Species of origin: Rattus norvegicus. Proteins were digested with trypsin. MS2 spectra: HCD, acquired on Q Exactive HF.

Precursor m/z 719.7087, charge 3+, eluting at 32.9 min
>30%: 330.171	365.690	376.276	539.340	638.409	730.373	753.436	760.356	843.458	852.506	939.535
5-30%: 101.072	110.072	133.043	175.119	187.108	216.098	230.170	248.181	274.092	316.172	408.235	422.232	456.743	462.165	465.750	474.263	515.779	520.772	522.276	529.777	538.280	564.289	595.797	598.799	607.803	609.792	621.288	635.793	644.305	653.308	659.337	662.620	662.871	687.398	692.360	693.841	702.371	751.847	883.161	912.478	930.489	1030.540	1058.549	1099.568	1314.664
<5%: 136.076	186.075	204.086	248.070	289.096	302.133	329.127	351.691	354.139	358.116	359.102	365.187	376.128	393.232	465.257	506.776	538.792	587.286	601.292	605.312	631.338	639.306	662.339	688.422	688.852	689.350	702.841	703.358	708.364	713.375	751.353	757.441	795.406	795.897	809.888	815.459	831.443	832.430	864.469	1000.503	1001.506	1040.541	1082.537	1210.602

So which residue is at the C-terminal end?
Residue: lysine (K).

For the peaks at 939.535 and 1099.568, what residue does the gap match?
A residue mass of 160.031, that of cysteine (C) with carbamidomethylation, matches the observed gap of 160.033.

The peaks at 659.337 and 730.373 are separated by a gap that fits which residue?
Taking the difference yields 71.036, in agreement with alanine (A), residue mass 71.037.

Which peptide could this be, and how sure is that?
1. [+229.1629]-YEHALSQC[+57.0215]SVDVYK[+229.1629]	99%

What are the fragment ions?
y2 = 539.340, y4 = 753.436, b4++ = 365.690, y1 = 376.276, b3++ = 330.171, y3 = 638.409, b11++ = 760.356, b5 = 843.458, b4 = 730.373, y6 = 939.535, y5 = 852.506, b7++ = 529.777, b3 = 659.337, b7-H2O++ = 520.772, b6-H2O++ = 456.743, whole tag = 230.170, b9-H2O++ = 644.305, b5++ = 422.232, b2 = 522.276, y7 = 1099.568, b8++ = 609.792, b6++ = 465.750, Imm-H = 110.072, b6 = 930.489, b10-H2O++ = 693.841, b9++ = 653.308, internal SQ = 216.098, b7 = 1058.549, b6-H2O = 912.478, y9 = 1314.664, Imm-C(cam) = 133.043, Imm-Q = 101.072, internal C[+57.0215]SVD = 462.165, b11-NH3++ = 751.847, internal SV = 187.108, b7-H2O = 1040.541, internal SQC[+57.0215] = 376.128, Imm-Y = 136.076, a3 = 631.338, internal C[+57.0215]S = 248.070, y8-H2O++ = 605.312, y8-NH3 = 1210.602, b1 = 393.232, b10++ = 702.841, y7-NH3 = 1082.537, a5 = 815.459, b11-H2O++ = 751.353, internal SQC[+57.0215]-H2O = 358.116, internal QC[+57.0215] = 289.096, internal SVD = 302.133, b12++ = 809.888

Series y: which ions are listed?
y1, y2, y3, y4, y5, y6, y7 and y9.

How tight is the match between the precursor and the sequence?
+3.0 ppm, based on a calculated m/z of 719.7065.